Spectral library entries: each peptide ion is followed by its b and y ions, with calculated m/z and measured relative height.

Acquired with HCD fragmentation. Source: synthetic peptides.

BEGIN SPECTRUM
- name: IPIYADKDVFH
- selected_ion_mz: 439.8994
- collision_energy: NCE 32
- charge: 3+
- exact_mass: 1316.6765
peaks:
156.077 / 100 = y1
211.144 / 59 = b2
303.145 / 26 = y2
323.171 / 8 = y5++
380.685 / 5 = y6++
402.214 / 31 = y3
416.203 / 16 = y7++
497.735 / 46 = y8++
517.241 / 23 = y4
554.277 / 22 = y9++
602.803 / 17 = y10++
645.336 / 16 = y5
760.362 / 18 = y6
831.400 / 30 = y7
994.463 / 49 = y8
1107.547 / 7 = y9
END SPECTRUM

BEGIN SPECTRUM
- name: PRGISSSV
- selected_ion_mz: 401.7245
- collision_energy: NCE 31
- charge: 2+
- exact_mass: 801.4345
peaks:
118.086 / 100 = y1
205.118 / 70 = y2
212.637 / 2 = b4++
254.161 / 20 = b2
256.153 / 7 = b5++
311.183 / 14 = b3
424.267 / 25 = b4
511.299 / 51 = b5
598.331 / 63 = b6
685.363 / 60 = b7
705.389 / 4 = y7
END SPECTRUM

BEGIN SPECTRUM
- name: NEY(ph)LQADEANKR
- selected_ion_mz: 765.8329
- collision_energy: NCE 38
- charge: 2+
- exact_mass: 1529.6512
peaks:
175.119 / 63 = y1
244.093 / 84 = b2
487.122 / 87 = b3
488.294 / 39 = y4
600.207 / 17 = b4
617.337 / 45 = y5
732.363 / 37 = y6
803.401 / 100 = y7
931.459 / 44 = y8
1044.543 / 52 = y9
END SPECTRUM

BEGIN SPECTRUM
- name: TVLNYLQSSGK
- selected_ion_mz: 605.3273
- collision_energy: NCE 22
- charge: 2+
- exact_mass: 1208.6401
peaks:
147.113 / 2 = y1
201.123 / 69 = b2
204.134 / 4 = y2
291.166 / 4 = y3
314.207 / 15 = b3
378.198 / 14 = y4
428.250 / 7 = b4
448.727 / 1 = y8++
505.269 / 46 = y9++
506.257 / 13 = y5
554.803 / 3 = y10++
591.314 / 7 = b5
619.341 / 23 = y6
704.398 / 2 = b6
782.404 / 22 = y7
832.456 / 3 = b7
896.447 / 45 = y8
919.488 / 1 = b8
1009.531 / 100 = y9
END SPECTRUM

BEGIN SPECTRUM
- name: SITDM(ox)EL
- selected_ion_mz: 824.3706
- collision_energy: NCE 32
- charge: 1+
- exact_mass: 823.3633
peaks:
201.123 / 79 = b2
261.145 / 11 = y2
302.171 / 17 = b3
408.180 / 100 = y3
417.198 / 55 = b4
523.207 / 16 = y4
564.233 / 18 = b5
624.255 / 19 = y5
693.276 / 18 = b6
END SPECTRUM

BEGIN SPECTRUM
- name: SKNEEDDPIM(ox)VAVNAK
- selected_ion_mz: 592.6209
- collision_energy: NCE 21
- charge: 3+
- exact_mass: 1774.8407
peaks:
216.134 / 2 = b2
301.187 / 2 = y6++
332.193 / 4 = y3
374.705 / 33 = y7++
409.662 / 4 = b7++
431.261 / 13 = y4
458.188 / 41 = b8++
459.220 / 1 = b4
479.773 / 24 = y9++
502.298 / 27 = y5
514.730 / 19 = b9++
537.287 / 5 = y10++
588.248 / 45 = b10++
601.367 / 51 = y6
637.782 / 10 = b11++
673.301 / 6 = b12++
703.289 / 5 = b6
723.843 / 2 = y13++
748.402 / 100 = y7
818.316 / 32 = b7
861.486 / 4 = y8
915.369 / 18 = b8
1028.453 / 22 = b9
1175.489 / 3 = b10
END SPECTRUM

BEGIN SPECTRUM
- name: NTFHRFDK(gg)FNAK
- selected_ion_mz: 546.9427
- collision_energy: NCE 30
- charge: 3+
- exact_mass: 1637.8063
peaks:
147.113 / 15 = y1
216.098 / 17 = b2
218.150 / 8 = y2
328.667 / 1 = b5++
332.193 / 6 = y3
361.203 / 3 = y5++
363.166 / 2 = b3
459.714 / 2 = b7++
479.261 / 6 = y4
492.251 / 2 = y7++
570.301 / 21 = y8++
580.783 / 2 = b8++
638.831 / 77 = y9++
654.318 / 7 = b9++
656.326 / 2 = b5
711.339 / 6 = b10++
712.365 / 100 = y10++
721.399 / 23 = y5
746.858 / 7 = b11++
762.889 / 22 = y11++
836.426 / 2 = y6
918.422 / 2 = b7
983.495 / 2 = y7
END SPECTRUM

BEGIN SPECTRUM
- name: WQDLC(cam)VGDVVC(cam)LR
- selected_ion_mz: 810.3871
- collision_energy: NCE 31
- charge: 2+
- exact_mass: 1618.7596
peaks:
175.119 / 11 = y1
315.145 / 36 = b2
430.172 / 30 = b3
448.234 / 18 = y3
543.256 / 6 = b4
547.302 / 14 = y4
646.370 / 27 = y5
703.287 / 5 = b5
761.397 / 9 = y6
818.419 / 100 = y7
917.487 / 53 = y8
1077.518 / 84 = y9
1190.602 / 28 = y10
1305.629 / 83 = y11
END SPECTRUM